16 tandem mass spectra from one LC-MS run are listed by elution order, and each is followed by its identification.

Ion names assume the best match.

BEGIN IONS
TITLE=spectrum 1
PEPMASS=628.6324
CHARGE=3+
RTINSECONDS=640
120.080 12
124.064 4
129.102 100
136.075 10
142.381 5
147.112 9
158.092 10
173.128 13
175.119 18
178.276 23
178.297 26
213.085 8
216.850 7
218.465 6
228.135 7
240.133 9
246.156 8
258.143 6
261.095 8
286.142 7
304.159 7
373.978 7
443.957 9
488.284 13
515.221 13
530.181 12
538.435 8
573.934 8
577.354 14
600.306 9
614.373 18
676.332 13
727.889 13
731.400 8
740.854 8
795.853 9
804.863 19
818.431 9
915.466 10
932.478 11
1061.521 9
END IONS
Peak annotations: 175.119: y1+, 246.156: y2+, 488.284: y4+, 731.400: y6+, 818.431: y7+, 932.478: y8+, 1061.521: y9+, 804.863: y14++, 158.092: y1-NH3+, 795.853: y14-H2O++, 120.080: F immonium
Best hit: FKEGTEMENSKDELAR
ID confidence: high, 98%
Modifications: none
Precursor mass error: +1.2 ppm
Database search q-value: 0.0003

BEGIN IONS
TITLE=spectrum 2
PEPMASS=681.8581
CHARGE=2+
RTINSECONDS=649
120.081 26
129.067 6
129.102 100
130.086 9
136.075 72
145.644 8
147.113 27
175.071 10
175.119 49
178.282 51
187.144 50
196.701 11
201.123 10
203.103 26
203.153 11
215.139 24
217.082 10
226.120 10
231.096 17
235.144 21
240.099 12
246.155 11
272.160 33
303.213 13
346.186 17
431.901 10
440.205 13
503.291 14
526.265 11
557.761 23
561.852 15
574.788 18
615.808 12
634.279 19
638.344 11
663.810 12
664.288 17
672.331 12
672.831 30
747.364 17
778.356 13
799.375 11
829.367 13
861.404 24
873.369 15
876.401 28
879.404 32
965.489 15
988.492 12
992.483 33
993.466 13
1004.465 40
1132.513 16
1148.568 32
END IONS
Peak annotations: 175.119: y1+, 246.155: y2+, 503.291: y4+, 778.356: y6+, 879.404: y7+, 440.205: y7++, 992.483: y8+, 1148.568: y10+, 574.788: y10++, 215.139: b2+, 272.160: b3+, 861.404: y7-H2O+, 187.144: a2+
Best hit: TLGVITC(+57.02)DKEAR
ID confidence: high, 99%
Modifications: carbamidomethylation on C7
Precursor mass error: +3.2 ppm
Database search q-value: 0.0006

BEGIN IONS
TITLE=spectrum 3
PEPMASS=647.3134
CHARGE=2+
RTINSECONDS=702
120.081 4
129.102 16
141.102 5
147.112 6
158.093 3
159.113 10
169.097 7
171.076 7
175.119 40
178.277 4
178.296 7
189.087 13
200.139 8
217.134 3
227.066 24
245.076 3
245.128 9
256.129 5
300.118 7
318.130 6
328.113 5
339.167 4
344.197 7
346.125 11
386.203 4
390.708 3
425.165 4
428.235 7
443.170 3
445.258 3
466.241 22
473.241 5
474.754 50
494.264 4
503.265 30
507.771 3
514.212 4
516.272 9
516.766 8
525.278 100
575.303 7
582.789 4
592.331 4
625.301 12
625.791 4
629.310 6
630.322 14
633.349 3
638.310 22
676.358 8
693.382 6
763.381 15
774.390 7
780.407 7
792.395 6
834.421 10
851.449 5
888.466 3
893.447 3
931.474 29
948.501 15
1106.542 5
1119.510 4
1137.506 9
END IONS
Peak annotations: 175.119: y1+, 445.258: y4+, 592.331: y5+, 693.382: y6+, 780.407: y7+, 390.708: y7++, 851.449: y8+, 948.501: y9+, 474.754: y9++, 525.278: y10++, 582.789: y11++, 245.076: b2+, 346.125: b3+, 443.170: b4+, 514.212: b5+, 1119.510: b11+, 158.093: y1-NH3+, 428.235: y4-NH3+, 575.303: y5-NH3+, 676.358: y6-NH3+, 763.381: y7-NH3+, 834.421: y8-NH3+, 931.474: y9-NH3+, 466.241: y9-NH3++, 516.272: y10-H2O++, 516.766: y10-NH3++, 227.066: b2-H2O+, 328.113: b3-H2O+, 425.165: b4-H2O+, 318.130: a3+, 638.310: p-H2O++, 141.102: internal PA-CO, 169.097: internal PA, 171.076: internal ST-H2O, 189.087: internal ST, 256.129: internal PAS, 120.081: F immonium
Best hit: (+42.01)-SDTPASTFGGRR
ID confidence: high, 99%
Modifications: acetylation on the N-terminus
Precursor mass error: +1.0 ppm
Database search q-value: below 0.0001

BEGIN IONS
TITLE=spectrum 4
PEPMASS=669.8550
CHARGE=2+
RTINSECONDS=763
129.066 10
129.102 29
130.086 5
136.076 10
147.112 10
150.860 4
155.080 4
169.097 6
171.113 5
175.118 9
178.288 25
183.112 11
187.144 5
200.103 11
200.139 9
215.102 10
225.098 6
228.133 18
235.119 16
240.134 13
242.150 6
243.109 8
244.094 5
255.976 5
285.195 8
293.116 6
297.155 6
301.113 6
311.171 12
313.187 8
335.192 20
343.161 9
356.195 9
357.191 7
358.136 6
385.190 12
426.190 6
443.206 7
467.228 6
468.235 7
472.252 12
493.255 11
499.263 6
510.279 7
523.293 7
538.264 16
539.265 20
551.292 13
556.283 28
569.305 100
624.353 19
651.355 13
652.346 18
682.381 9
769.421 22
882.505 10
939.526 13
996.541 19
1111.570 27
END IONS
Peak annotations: 147.112: y1+, 335.192: y3+, 472.252: y4+, 569.305: y5+, 682.381: y6+, 769.421: y7+, 882.505: y8+, 939.526: y9+, 996.541: y10+, 1111.570: y11+, 556.283: y11++, 129.066: b2+, 228.133: b3+, 343.161: b4+, 129.102: y1-H2O+, 130.086: y1-NH3+, 551.292: y5-H2O+, 200.139: a3+, 171.113: internal AV, 215.102: internal VD, 225.098: internal HS, 235.119: internal PH
Best hit: GAVDGGLSIPHSTK
ID confidence: high, 99%
Modifications: none
Precursor mass error: +1.1 ppm
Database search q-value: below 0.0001

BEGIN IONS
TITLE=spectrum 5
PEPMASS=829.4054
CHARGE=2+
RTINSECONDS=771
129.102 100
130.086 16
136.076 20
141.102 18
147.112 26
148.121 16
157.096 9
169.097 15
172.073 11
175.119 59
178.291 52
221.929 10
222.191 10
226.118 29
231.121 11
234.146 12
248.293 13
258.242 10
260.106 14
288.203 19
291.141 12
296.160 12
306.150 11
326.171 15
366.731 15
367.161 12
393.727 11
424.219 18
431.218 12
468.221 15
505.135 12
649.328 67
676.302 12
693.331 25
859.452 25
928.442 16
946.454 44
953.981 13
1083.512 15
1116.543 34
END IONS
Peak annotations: 147.112: y1+, 424.219: y3+, 649.328: y5+, 859.452: y7+, 1116.543: y9+, 169.097: b2+, 129.102: y1-H2O+, 130.086: y1-NH3+, 693.331: y12-NH3++, 141.102: a2+, 136.076: Y immonium
Best hit: APSGTQPC(+57.02)PLPQYNK
ID confidence: fairly high, 90%
Modifications: carbamidomethylation on C8
Precursor mass error: +2.0 ppm
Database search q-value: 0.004

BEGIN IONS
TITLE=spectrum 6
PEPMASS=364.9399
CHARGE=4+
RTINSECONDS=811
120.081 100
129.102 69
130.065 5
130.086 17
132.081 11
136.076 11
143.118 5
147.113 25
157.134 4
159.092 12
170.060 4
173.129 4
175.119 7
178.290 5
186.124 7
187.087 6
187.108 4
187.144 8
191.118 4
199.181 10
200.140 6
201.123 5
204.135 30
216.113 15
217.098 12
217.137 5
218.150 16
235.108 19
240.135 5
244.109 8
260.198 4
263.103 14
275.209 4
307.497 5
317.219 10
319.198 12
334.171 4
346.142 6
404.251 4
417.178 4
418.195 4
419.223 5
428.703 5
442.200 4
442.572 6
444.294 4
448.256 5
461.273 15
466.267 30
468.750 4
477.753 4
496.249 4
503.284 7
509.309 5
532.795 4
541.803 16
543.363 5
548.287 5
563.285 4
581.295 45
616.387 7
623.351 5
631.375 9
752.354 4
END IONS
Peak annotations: 147.113: y1+, 204.135: y2+, 317.219: y3+, 404.251: y4+, 461.273: y5+, 631.375: y7+, 477.753: y10++, 541.803: y11++, 442.572: y13+++, 442.200: b8++, 129.102: y1-H2O+, 130.086: y1-NH3+, 186.124: y2-H2O+, 187.108: y2-NH3+, 468.750: y10-H2O++, 532.795: y11-H2O++, 159.092: W immonium
Best hit: MGWKEGHGLGSLGK
ID confidence: high, 99%
Modifications: none
Precursor mass error: +0.8 ppm
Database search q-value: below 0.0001

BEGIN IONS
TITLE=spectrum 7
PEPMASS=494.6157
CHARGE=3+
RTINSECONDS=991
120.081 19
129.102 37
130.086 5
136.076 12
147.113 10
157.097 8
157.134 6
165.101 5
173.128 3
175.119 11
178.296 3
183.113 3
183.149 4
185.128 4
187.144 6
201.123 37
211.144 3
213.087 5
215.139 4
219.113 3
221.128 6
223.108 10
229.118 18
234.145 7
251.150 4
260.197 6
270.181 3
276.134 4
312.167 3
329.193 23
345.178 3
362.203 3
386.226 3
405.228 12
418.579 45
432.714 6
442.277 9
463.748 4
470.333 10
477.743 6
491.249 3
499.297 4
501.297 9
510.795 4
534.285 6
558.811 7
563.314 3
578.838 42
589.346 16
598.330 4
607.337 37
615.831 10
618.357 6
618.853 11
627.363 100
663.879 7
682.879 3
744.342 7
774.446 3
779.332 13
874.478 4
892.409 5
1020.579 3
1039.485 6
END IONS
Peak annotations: 147.113: y1+, 234.145: y2+, 362.203: y3+, 491.249: y4+, 578.838: y10++, 386.226: y10+++, 627.363: y11++, 418.579: y11+++, 229.118: b2+, 129.102: y1-H2O+, 130.086: y1-NH3+, 345.178: y3-NH3+, 618.357: y11-H2O++, 618.853: y11-NH3++, 682.879: y12-H2O++, 201.123: a2+
Best hit: VEPPLRSVLEQSK
ID confidence: high, 99%
Modifications: none
Precursor mass error: +0.2 ppm
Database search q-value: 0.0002

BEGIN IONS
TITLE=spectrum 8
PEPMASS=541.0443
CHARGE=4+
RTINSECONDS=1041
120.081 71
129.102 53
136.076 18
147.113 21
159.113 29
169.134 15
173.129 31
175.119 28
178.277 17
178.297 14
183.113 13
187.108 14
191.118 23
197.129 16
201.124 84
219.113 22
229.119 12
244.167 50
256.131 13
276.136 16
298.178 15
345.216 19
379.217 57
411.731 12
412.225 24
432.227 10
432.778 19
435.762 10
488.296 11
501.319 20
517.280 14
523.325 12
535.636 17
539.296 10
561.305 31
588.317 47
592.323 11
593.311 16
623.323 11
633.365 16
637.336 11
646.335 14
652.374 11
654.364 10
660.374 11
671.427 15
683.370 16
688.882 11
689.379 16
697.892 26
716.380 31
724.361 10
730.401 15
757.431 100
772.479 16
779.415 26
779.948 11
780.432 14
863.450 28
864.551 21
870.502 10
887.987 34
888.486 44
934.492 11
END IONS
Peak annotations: 147.113: y1+, 561.305: y5+, 660.374: y6+, 757.431: y7+, 379.217: y7++, 870.502: y8+, 435.762: y8++, 730.401: y13++, 779.948: y14++, 887.987: y16++, 592.323: y16+++, 654.364: y18+++, 683.370: y19+++, 201.124: b2+, 646.335: b12++, 129.102: y1-H2O+, 183.113: b2-H2O+, 637.336: b12-H2O++, 173.129: a2+, 888.486: y16++ 13C
Best hit: ISSVSEVMKDSKLPVAQSQK
ID confidence: high, 99%
Modifications: none
Precursor mass error: +1.0 ppm
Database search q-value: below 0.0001

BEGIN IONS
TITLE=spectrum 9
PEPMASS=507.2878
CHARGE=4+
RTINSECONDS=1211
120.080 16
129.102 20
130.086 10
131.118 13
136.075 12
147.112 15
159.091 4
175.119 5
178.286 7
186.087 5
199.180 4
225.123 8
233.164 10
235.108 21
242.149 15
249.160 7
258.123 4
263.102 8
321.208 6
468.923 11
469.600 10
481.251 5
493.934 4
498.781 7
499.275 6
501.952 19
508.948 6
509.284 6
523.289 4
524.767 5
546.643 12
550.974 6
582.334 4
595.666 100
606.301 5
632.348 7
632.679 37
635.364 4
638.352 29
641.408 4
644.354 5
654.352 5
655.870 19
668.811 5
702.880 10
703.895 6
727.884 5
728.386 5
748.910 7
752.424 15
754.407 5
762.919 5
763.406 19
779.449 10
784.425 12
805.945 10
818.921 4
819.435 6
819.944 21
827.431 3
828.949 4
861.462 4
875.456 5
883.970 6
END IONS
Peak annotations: 147.112: y1+, 762.919: y13++, 508.948: y13+++, 546.643: y14+++, 595.666: y15+++, 638.352: y16+++, 242.149: b2+, 883.970: b15++, 129.102: y1-H2O+, 130.086: y1-NH3+, 754.407: y13-NH3++, 225.123: b2-NH3+, 875.456: b15-NH3++, 120.080: F immonium, 509.284: y13+++ 13C
Best hit: LQFIADRC(+57.02)PPLRVEALK
ID confidence: fairly high, 90%
Modifications: carbamidomethylation on C8
Precursor mass error: +1.4 ppm
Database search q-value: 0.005

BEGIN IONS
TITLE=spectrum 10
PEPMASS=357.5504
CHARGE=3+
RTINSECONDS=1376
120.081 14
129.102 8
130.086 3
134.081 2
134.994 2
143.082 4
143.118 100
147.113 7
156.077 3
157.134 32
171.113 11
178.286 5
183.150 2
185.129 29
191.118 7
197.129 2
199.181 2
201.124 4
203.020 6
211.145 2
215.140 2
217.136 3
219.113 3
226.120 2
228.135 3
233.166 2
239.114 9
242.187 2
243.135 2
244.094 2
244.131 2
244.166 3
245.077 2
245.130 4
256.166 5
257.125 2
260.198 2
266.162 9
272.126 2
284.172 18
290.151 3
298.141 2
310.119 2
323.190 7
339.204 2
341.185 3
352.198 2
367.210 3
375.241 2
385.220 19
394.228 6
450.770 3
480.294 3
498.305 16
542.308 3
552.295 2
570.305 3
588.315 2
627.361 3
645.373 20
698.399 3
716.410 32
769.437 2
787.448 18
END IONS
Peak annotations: 147.113: y1+, 284.172: y2+, 385.220: y3+, 498.305: y4+, 645.373: y5+, 323.190: y5++, 716.410: y6+, 787.448: y7+, 394.228: y7++, 450.770: y8++, 171.113: b2+, 129.102: y1-H2O+, 130.086: y1-NH3+, 266.162: y2-H2O+, 367.210: y3-H2O+, 480.294: y4-H2O+, 627.361: y5-H2O+, 698.399: y6-H2O+, 769.437: y7-H2O+, 143.118: a2+, 143.082: internal AA, 157.134: internal LA-CO, 185.129: internal LA, 191.118: internal AF-CO, 197.129: internal LT-H2O, 215.140: internal LT, 219.113: internal AF, 239.114: internal TH, 256.166: internal LAA, 290.151: internal AAF, 352.198: internal LTH, 120.081: F immonium
Best hit: GILAAFLTHK
ID confidence: high, 99%
Modifications: none
Precursor mass error: +0.9 ppm
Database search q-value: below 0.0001

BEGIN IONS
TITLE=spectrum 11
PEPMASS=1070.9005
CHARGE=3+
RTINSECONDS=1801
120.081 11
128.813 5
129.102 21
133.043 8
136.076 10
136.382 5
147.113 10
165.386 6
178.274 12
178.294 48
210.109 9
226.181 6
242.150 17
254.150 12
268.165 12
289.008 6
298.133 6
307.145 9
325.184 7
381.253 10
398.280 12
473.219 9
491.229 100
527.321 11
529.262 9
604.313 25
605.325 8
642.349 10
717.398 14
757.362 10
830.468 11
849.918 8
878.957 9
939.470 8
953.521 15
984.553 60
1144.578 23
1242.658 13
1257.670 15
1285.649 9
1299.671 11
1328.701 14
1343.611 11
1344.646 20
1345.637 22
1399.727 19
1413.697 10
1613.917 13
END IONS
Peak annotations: 147.113: y1+, 307.145: y2+, 491.229: y4+, 604.313: y5+, 717.398: y6+, 830.468: y7+, 984.553: y9+, 1144.578: y10+, 1257.670: y11+, 1328.701: y12+, 529.262: b5+, 642.349: b6+, 757.362: b7+, 1399.727: b13+, 129.102: y1-H2O+, 473.219: y4-H2O+, 254.150: b3-H2O+, 939.470: b9-H2O+, 242.150: internal LQ, 268.165: internal PGL, 381.253: internal PGLL, 133.043: C(cam) immonium
Best hit: ASLQELDLSSNKLGNAGIAALC(+57.02)PGLLLPSC(+57.02)K
ID confidence: fairly high, 90%
Modifications: carbamidomethylation on C22 and carbamidomethylation on C30
Precursor mass error: +0.3 ppm
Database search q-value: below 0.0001

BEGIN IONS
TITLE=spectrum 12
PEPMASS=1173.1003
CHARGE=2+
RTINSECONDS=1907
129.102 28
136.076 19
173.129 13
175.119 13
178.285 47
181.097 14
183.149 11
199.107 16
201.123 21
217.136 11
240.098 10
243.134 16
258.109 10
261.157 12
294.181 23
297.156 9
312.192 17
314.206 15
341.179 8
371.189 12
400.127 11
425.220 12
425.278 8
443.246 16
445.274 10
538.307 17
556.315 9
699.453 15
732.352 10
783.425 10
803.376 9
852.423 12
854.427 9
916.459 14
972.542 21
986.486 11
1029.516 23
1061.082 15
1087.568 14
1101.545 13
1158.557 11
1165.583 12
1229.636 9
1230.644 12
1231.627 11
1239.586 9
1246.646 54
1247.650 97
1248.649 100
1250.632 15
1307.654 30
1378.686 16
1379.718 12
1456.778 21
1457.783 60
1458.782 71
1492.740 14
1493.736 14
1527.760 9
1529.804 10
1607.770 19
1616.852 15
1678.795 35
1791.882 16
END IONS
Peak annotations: 261.157: y2+, 445.274: y4+, 852.423: y7+, 1246.646: y11+, 1456.778: y13+, 201.123: b2+, 314.206: b3+, 443.246: b4+, 129.102: y1-H2O+, 173.129: a2+
Best hit: SLIEQC(+57.02)SAPLPPSIFMELANK
ID confidence: fairly high, 90%
Modifications: carbamidomethylation on C6
Precursor mass error: +2.3 ppm
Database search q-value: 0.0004

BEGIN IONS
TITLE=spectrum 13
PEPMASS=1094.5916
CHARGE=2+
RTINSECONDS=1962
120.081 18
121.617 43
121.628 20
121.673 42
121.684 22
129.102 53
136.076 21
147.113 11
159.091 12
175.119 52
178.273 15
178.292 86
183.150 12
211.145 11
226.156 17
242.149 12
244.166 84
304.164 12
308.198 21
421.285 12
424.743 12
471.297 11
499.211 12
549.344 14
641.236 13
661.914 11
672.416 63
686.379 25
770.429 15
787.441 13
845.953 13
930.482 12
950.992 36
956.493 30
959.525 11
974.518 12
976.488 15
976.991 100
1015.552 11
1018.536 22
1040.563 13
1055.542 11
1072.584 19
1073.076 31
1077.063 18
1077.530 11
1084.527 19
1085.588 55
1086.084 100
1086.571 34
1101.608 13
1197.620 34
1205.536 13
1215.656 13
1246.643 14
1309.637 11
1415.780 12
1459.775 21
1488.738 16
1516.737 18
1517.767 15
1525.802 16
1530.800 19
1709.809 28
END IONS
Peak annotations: 175.119: y1+, 304.164: y2+, 672.416: y5+, 787.441: y6+, 1015.552: y18++, 974.518: b10+, 1215.656: b12+, 1516.737: b15+, 770.429: y6-NH3+, 956.493: y8-NH3+, 1084.527: y9-NH3+, 1197.620: y10-NH3+, 1525.802: y13-NH3+, 244.166: a3+, 1085.588: p-H2O++, 1086.084: p-NH3++, 120.081: F immonium
Best hit: GTLGGLFSQILQGEDIVRER
ID confidence: fairly high, 90%
Modifications: none
Precursor mass error: +1.8 ppm
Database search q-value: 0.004

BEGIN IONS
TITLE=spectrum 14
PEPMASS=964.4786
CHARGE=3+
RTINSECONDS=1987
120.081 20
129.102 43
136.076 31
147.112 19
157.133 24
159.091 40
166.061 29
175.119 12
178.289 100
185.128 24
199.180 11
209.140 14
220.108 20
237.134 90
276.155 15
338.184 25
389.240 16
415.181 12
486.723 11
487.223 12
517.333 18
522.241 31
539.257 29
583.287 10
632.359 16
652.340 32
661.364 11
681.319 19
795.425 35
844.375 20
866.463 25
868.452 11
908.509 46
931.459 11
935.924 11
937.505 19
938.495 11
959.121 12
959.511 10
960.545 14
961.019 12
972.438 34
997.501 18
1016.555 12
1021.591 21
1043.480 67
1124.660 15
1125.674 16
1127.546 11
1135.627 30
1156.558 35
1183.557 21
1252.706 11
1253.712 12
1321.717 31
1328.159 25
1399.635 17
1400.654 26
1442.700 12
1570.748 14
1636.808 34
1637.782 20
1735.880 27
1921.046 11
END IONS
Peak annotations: 147.112: y1+, 276.155: y2+, 389.240: y3+, 517.333: y4+, 632.359: y5+, 795.425: y6+, 908.509: y7+, 1021.591: y8+, 1135.627: y9+, 1321.717: y10+, 661.364: y10++, 1636.808: y13+, 1735.880: y14+, 868.452: y14++, 1328.159: y22++, 931.459: y23+++, 237.134: b2+, 338.184: b3+, 681.319: b6+, 844.375: b7+, 972.438: b8+, 486.723: b8++, 1043.480: b9+, 522.241: b9++, 1156.558: b10+, 1570.748: b14+, 935.924: b16++, 129.102: y1-H2O+, 209.140: a2+, 157.133: internal AI-CO, 185.128: internal AI, 415.181: internal VDAE, 136.076: Y immonium, 159.091: W immonium, 487.223: b8++ 13C
Best hit: VHTVEDYQAIVDAEWNILYDKLEK
ID confidence: fairly high, 90%
Modifications: none
Precursor mass error: -8.6 ppm

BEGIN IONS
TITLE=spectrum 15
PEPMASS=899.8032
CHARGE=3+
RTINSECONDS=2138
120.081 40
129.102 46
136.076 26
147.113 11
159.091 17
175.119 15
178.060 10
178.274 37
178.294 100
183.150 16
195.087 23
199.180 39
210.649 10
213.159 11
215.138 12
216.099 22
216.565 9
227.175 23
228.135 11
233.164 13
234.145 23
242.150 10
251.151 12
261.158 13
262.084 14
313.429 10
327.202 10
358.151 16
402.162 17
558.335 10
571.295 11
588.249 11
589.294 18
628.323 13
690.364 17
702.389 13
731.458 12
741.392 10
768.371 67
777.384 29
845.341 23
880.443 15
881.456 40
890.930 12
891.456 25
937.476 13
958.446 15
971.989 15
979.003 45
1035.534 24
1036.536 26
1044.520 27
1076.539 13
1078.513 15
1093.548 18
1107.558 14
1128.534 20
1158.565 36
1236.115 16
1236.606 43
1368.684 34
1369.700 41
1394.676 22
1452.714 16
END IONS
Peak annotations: 175.119: y1+, 768.371: y6+, 881.456: y7+, 1044.520: y8+, 1158.565: y9+, 1368.684: y11+, 979.003: y16++, 1035.534: y17++, 1236.115: y21++, 227.175: b2+, 628.323: b6+, 199.180: a2+, 327.202: internal PTK, 402.162: internal SQAD, 589.294: internal PTKFD, 120.081: F immonium, 136.076: Y immonium, 1236.606: y21++ 13C
Best hit: LLSQADIPTKFDPINYLGEYLMR
ID confidence: fairly high, 90%
Modifications: none
Precursor mass error: -0.2 ppm
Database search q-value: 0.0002

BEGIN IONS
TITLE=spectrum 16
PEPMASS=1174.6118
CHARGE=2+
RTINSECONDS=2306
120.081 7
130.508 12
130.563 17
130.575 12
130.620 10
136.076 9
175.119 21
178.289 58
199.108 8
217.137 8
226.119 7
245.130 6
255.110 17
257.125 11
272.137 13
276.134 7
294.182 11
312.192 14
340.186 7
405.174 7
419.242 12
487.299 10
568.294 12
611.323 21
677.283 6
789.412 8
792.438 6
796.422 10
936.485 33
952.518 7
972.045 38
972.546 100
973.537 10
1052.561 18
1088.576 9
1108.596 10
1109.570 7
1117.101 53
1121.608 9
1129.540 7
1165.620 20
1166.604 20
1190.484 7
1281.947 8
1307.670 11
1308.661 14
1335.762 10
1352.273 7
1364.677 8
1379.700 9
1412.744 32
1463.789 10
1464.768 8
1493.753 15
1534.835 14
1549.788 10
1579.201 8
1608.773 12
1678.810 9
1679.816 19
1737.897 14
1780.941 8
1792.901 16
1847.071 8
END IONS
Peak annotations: 175.119: y1+, 568.294: y4+, 1129.540: y8+, 1412.744: y11+, 1737.897: y14+, 1117.101: y18++, 272.137: b2+, 611.323: b5+, 936.485: b8+, 1780.941: b15+, 1108.596: y18-NH3++, 255.110: b2-NH3+, 1534.835: b13-H2O+, 1165.620: p-H2O++, 340.186: internal PIE, 120.081: F immonium, 136.076: Y immonium
Best hit: DRPIEPLDLAVFWVEYVMR
ID confidence: fairly high, 90%
Modifications: none
Precursor mass error: +2.4 ppm
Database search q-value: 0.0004
Probably mixed in: MLPTIIADNAGYDSADLVAQLR [z=2] - 487.299: y4+, 972.546: y9+, 1307.670: y12+, 1678.810: y16+

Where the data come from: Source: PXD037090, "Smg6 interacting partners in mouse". Material from Mus musculus was analysed. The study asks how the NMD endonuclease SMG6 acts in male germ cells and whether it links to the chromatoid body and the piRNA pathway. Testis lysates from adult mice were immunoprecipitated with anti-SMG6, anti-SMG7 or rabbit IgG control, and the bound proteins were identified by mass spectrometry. Sample conditions: material: chromatoid body from testis; genotype: Smg6 germ-cell conditional knockout (Ngn3-Cre); extract: DDX4 immunoprecipitation (chromatoid body isolation). Digest: trypsin. Measured on LTQ Orbitrap Elite (HCD).